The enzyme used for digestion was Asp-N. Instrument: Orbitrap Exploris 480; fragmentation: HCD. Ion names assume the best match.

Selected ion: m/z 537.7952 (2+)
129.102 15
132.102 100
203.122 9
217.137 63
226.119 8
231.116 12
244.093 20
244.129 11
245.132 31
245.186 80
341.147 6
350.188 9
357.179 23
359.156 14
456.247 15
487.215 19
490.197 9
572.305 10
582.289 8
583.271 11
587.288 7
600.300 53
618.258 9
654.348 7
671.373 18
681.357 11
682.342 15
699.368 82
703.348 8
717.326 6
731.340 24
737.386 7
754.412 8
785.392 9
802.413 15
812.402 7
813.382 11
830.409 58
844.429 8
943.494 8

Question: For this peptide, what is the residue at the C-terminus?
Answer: That is leucine or isoleucine (L/I).

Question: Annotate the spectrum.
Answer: 132.10 y1, 203.12 int. VM-CO, 217.14 int. ML-CO, 226.12 b2-H2O, 231.12 int. VM, 244.09 int. DQ, 244.13 b2, 245.13 int. ML, 245.19 y2, 341.15 b3-H2O, 350.19 b6^2, 357.18 int. DQL, 359.16 b3, 456.25 int. DQLV, 487.22 b4, 572.31 a5, 582.29 b5-H2O, 583.27 b5-NH3, 600.30 b5, 671.37 a6, 681.36 b6-H2O, 682.34 b6-NH3, 699.37 b6, 802.41 a7, 812.40 b7-H2O, 813.38 b7-NH3, 830.41 b7, 943.49 b8

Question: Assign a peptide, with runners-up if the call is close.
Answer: DKDQLVMLL (0.99)